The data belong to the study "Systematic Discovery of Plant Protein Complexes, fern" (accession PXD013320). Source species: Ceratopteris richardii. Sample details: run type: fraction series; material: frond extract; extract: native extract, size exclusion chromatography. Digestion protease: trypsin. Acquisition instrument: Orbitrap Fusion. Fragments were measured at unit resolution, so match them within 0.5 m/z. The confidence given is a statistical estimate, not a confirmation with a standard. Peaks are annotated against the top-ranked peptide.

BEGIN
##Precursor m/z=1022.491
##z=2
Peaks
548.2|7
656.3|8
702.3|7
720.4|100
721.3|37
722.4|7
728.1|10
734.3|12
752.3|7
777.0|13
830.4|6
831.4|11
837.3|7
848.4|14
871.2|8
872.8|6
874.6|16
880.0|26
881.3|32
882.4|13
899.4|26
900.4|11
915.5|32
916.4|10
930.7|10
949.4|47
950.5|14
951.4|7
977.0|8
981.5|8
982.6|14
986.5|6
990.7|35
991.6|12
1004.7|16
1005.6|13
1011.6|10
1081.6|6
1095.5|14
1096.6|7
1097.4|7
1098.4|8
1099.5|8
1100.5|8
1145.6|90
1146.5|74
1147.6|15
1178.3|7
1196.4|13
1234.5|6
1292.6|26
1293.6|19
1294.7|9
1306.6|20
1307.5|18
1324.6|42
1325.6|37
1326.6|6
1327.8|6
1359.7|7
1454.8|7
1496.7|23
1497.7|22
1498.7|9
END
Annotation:
* 720.4 = y6
* 1145.6 = y10
* 1146.5 = y10 M+1
* 949.4 = y8
* 1324.6 = b12
* 721.3 = y6 M+1
* 1325.6 = b12 M+1
* 881.3 = b8-H2O
* 915.5 = y16²⁺
* 880.0 = y15²⁺
* 899.4 = b8
* 1292.6 = y11
* 1496.7 = y13
* 1497.7 = y13 M+1
* 1306.6 = b12-H2O
* 1293.6 = y11 M+1
* 1307.5 = b12-H2O M+1
* 848.4 = y7
* 1095.5 = b10
* 950.5 = y8 M+1
* 882.4 = b8-H2O M+1
* 734.3 = b7-H2O
* 900.4 = b8 M+1
* 831.4 = y7-NH3
* 548.2 = b5
* 1096.6 = b10 M+1
* 702.3 = y6-H2O
* 752.3 = b7
* 830.4 = y7-H2O
Call: TIAFDGM(+15.99)FPVTQPTDM(+15.99)IK 90%
Modifications: oxidation on M7 and oxidation on M16 | Molecular formula: C91H142N20O29S2 | Calculated mass: 2042.9693 Da | Explained intensity: 70% | Bonds covered: 8 of 17 | Organism: Ceratopteris richardii